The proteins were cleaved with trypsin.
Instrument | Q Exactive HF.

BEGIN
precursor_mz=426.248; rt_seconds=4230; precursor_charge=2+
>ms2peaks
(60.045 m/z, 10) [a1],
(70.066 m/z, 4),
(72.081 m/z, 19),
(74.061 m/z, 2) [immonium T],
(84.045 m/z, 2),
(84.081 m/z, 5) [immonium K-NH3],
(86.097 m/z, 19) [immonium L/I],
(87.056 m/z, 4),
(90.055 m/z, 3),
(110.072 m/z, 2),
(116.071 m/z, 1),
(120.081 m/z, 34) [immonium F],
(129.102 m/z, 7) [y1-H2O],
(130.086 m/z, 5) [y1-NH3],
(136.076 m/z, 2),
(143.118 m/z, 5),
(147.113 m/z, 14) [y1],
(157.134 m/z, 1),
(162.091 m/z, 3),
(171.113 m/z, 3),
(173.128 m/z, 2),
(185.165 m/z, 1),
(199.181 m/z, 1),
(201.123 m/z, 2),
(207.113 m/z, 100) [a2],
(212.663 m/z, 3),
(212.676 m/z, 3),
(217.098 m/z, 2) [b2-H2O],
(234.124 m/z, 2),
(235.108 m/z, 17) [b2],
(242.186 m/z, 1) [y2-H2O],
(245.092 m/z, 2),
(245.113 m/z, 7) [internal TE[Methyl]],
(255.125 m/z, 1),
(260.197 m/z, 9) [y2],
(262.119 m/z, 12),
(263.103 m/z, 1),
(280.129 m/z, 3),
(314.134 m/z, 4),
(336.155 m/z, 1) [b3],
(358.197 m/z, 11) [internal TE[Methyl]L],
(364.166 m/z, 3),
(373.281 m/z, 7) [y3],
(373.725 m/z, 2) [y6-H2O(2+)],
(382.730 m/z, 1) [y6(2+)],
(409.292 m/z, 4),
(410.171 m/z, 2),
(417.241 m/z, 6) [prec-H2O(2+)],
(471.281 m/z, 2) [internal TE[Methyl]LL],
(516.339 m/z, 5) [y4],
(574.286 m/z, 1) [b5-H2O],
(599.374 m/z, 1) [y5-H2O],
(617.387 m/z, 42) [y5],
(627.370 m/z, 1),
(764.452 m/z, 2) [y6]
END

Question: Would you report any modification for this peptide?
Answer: Modified: yes (methylation on E4).

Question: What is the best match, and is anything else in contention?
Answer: SFTE[Methyl]LLK (0.90)

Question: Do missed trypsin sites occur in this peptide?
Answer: None were missed.